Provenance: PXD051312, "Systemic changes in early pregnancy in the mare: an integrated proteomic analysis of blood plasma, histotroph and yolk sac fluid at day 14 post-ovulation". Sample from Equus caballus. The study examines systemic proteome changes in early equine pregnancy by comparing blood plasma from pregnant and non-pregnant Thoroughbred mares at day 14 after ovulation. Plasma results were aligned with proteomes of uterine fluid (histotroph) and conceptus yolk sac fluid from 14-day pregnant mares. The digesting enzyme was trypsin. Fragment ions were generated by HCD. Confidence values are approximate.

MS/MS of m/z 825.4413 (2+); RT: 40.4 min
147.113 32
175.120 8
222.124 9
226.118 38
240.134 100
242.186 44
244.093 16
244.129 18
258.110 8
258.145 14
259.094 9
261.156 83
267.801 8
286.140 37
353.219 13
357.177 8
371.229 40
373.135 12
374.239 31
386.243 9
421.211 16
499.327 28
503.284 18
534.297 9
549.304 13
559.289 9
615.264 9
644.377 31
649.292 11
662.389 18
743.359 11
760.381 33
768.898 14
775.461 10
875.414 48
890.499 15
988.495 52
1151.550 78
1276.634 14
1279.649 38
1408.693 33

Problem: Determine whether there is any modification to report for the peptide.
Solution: No, none.

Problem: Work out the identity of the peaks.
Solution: 147.113 y1 | 240.134 internal KE-H2O | 242.186 b2 | 244.093 internal DQ | 244.129 y2-NH3 | 258.110 internal QE | 258.145 internal KE | 259.094 internal EE | 261.156 y2 | 353.219 b3-H2O | 357.177 internal IDQ | 371.229 b3 | 373.135 internal DQE | 374.239 y3 | 386.243 internal KEK | 421.211 internal EKY | 499.327 b4 | 503.284 y4 | 549.304 internal KEKY | 644.377 b5-H2O | 662.389 b5 | 743.359 y6-NH3 | 760.381 y6 | 768.898 y12²⁺ | 775.461 b6 | 875.414 y7 | 890.499 b7 | 988.495 y8 | 1151.550 y9 | 1276.634 b10 | 1279.649 y10 | 1408.693 y11

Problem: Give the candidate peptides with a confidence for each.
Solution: IKEKYIDQEELNK 99%